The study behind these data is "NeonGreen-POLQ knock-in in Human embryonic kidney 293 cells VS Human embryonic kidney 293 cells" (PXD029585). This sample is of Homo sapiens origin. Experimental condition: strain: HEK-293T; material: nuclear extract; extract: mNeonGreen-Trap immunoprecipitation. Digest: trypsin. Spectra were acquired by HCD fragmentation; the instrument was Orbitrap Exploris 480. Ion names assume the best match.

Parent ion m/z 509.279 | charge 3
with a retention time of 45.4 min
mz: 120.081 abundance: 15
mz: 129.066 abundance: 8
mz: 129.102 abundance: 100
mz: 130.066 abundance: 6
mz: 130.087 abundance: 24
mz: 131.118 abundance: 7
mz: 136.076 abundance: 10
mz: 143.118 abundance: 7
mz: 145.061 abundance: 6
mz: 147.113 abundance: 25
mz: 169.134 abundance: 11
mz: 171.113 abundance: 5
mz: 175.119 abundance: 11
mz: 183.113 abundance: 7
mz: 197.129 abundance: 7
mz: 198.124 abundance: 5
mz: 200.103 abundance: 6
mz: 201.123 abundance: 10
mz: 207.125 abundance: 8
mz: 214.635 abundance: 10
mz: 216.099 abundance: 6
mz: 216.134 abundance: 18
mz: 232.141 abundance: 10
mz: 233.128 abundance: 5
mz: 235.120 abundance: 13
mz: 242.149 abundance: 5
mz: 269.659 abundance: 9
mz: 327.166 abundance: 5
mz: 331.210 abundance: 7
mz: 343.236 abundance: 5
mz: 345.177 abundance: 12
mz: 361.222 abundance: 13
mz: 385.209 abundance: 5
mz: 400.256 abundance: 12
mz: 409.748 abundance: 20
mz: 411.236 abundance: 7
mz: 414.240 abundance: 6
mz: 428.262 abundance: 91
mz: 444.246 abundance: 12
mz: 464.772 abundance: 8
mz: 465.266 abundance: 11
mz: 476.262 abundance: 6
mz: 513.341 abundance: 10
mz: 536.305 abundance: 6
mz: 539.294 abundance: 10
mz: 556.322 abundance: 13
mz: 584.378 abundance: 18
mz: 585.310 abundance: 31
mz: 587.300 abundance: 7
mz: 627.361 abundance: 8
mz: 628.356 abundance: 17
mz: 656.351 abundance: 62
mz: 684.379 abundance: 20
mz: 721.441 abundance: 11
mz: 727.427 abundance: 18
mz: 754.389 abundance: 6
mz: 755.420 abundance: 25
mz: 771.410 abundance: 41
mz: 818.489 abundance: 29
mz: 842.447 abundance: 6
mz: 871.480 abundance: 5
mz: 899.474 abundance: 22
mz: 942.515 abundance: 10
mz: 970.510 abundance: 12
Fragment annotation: 175.119 y1; 232.141 y2; 331.210 y3; 428.262 y4; 214.635 y4++; 556.322 y5; 627.361 y6; 684.379 y7; 771.410 y8; 585.310 b4; 656.351 b5; 755.420 b6; 842.447 b7; 899.474 b8; 970.510 b9; 411.236 y4-NH3; 539.294 y5-NH3; 754.389 y8-NH3; 628.356 a5; 727.427 a6; 871.480 a8; 942.515 a9; 129.066 internal-GA; 143.118 internal-AV-CO; 145.061 internal-SG; 169.134 internal-PV-CO; 171.113 internal-AV; 197.129 internal-PV; 200.103 internal-AQ; 216.099 internal-SGA
Putative IDs:
1) RLWEAVSGAQPVGR [very strong]
Formula: C67H108N22O19; Calculated mass: 1524.8161 Da; Bonds covered: 10 of 13; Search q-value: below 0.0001; Precursor neutral mass: 1524.815 Da; Residues whose order the peaks leave open: R1-E4